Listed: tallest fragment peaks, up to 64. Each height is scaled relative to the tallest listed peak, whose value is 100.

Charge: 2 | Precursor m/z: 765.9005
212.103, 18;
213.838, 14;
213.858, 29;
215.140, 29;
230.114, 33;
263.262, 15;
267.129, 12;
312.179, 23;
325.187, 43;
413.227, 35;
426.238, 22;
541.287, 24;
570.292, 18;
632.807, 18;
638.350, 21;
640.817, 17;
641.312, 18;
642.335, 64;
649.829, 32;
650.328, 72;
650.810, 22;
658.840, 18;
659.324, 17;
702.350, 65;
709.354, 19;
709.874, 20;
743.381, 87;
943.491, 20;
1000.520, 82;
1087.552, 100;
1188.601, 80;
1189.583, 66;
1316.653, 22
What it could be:
1. LTQTSGK[+72.0211]TTQTHR (prob. 0.75)
Annotated peaks:
1087.55,y9
743.38,y6
1000.52,y8
1188.60,y10
642.34,y5
325.19,b3-18
413.23,y3
230.11,TQ internal
649.83,y11-18^2+
215.14,b2
541.29,y4
312.18,y2
1316.65,y11
426.24,b4-18
943.49,y7
709.35,y12^2+
570.29,b6-18
658.84,y11^2+
212.10,TQ-18 internal

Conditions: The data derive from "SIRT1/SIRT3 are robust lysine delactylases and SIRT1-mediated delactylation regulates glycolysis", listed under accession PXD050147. Species sampled: Homo sapiens. Conditions of this sample: strain: HepG2; material: cells; health: hepatoblastoma; genotype: SIRT1 knockout; extract: lysine lactylation peptide enrichment (pan anti-Kla). Digestion was done with trypsin. Fragmentation: HCD; instrument: Q Exactive HF.